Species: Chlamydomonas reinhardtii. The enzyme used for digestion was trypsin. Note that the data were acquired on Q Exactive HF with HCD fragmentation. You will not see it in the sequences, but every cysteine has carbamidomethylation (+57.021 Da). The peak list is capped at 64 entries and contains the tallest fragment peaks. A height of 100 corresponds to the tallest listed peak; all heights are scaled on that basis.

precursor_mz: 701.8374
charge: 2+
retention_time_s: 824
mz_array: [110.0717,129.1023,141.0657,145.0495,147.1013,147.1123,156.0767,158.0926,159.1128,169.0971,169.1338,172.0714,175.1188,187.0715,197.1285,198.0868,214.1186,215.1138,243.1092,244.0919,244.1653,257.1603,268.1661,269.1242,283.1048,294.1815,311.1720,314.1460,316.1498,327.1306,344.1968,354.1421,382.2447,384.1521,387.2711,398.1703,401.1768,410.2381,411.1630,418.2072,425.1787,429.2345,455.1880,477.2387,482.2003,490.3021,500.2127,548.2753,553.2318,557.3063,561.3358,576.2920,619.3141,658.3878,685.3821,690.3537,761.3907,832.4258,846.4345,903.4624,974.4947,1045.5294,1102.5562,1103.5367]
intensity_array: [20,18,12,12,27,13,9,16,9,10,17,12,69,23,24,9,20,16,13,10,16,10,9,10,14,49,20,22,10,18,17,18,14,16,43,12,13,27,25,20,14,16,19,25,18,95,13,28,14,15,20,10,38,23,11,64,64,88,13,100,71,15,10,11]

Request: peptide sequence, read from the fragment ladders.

Precursor record: m/z 701.8374 | charge 2+ | neutral mass 1401.660 Da.

Reading the y ions from the C-terminus, with water plus a proton (19.018) as the start:
y1 175.1188: +156.1010 = R
y(n) 477.2387: +302.1199 = a stretch that the mass alone does not identify
y(n) 548.2753: +71.0366 = A
y(n) 619.3141: +71.0388 = A
y(n) 690.3537: +71.0396 = A
y(n) 761.3907: +71.0370 = A
y(n) 832.4258: +71.0351 = A
y(n) 903.4624: +71.0366 = A
y(n) 974.4947: +71.0323 = A
y(n) 1045.5294: +71.0347 = A
y(n) 1102.5562: +57.0268 = G
Remainder from the last y ion to MH+: 300.11 = possibly H + Y, or N + W (order not shown)

The b series goes from the N-terminus, and its starting value is a proton (1.007):
b(n) 187.0715: +186.0642 = possibly W, or A + D, or E + G (order not shown)
b(n) 244.0919: +57.0204 = G
b(n) 500.2127: +256.1208 = tentatively Q + Q

From b 244.0919, y 1102.5562 and the neutral mass: 57.03 = G

From these steps alone: {186.0642}GGGAAAAAAAA{302.1199}R.

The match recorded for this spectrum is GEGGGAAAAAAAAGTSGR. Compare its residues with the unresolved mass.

GE accounts for the 186.0642 gap (calc. 186.064).
GTSG accounts for the 302.1199 gap (calc. 302.123).
Its calculated mass is 1401.660 Da, and the precursor gives 1401.660.

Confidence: secure, 99%
Explained peaks: y1-NH3 (158.0926); internal GGG (172.0714); y1 (175.1188); b2 (187.0715); internal AAA (214.1186); y2-NH3 (215.1138); internal GGGA (243.1092); b3 (244.0919); b4-H2O (283.1048); b6-H2O (411.1630); y5 (477.2387); b7-H2O (482.2003); b7 (500.2127); y6 (548.2753); b8-H2O (553.2318); y7 (619.3141); y8 (690.3537); y9 (761.3907); y10 (832.4258); y11 (903.4624); y12 (974.4947); y13 (1045.5294); y14 (1102.5562)